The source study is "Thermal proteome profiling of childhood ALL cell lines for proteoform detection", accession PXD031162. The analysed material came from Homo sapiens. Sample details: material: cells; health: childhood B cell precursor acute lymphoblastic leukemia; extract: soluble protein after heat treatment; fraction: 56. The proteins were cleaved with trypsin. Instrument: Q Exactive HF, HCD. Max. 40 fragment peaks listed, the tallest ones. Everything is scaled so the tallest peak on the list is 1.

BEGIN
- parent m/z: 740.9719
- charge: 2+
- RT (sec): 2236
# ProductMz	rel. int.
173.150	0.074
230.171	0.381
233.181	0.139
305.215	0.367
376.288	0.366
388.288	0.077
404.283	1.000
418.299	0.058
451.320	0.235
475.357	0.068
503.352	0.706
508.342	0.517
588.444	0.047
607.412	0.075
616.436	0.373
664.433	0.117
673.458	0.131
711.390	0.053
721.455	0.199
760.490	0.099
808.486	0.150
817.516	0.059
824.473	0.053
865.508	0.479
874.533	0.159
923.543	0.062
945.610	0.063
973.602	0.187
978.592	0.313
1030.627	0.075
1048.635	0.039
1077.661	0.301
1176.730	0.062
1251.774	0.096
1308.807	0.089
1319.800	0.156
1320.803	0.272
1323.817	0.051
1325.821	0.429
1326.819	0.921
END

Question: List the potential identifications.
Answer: [+304.2071]-VVLGSGGVGK[+304.2071]
Est. probability: 99%

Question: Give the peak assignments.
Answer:
- cleaved tag, 305.215
- a1, 376.288
- b1, 404.283
- y1, 451.320
- a2, 475.357
- b2, 503.352
- y2, 508.342
- a3, 588.444
- y3, 607.412
- b3, 616.436
- y4, 664.433
- b4, 673.458
- y5, 721.455
- b5, 760.490
- y6, 808.486
- b6, 817.516
- y7, 865.508
- b7, 874.533
- a8, 945.610
- b8, 973.602
- y8, 978.592
- b9, 1030.627
- y9, 1077.661

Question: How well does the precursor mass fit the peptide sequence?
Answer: The deviation from the calculated m/z of 740.9708 is +1.5 ppm.

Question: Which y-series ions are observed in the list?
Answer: y1, y2, y3, y4, y5, y6, y7, y8 and y9.

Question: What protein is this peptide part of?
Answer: Ras-related protein Rap-1A (RAP1A, P62834), residues 7 to 16; number of other genes with the same peptide: 4.